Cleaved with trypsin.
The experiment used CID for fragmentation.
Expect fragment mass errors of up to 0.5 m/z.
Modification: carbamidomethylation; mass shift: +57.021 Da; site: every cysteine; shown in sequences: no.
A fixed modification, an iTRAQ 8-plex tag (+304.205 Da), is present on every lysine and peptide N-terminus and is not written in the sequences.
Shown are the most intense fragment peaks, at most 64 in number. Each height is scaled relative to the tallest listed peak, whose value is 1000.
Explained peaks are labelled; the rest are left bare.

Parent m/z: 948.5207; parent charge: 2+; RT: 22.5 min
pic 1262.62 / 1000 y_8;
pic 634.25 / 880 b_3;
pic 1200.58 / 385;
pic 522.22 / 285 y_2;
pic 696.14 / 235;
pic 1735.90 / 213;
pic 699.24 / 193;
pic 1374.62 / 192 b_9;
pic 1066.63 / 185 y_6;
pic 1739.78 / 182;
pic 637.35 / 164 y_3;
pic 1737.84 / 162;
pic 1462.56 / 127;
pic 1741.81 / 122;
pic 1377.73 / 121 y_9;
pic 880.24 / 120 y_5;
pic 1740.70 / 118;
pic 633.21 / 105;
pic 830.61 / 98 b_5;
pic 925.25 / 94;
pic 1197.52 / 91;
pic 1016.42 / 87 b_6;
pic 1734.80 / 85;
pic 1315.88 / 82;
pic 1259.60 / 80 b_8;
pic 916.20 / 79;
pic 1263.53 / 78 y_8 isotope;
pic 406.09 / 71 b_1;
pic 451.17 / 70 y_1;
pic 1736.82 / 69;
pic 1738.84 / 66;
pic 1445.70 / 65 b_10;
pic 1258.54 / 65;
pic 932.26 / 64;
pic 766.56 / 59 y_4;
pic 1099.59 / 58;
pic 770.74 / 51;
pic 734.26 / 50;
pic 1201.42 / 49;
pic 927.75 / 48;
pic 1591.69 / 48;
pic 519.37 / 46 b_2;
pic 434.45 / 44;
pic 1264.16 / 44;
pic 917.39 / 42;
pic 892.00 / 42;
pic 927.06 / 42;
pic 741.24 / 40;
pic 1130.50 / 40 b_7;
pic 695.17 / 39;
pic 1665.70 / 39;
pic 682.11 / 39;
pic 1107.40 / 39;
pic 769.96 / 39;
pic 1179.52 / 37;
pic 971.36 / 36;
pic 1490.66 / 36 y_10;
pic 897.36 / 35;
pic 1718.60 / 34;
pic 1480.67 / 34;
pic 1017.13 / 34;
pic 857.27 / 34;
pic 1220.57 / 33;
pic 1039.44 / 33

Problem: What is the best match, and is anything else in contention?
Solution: TLDPVWNEDAK (confidence 99%)

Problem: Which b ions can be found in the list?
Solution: b1, b2, b3, b5, b6, b7, b8, b9 and b10.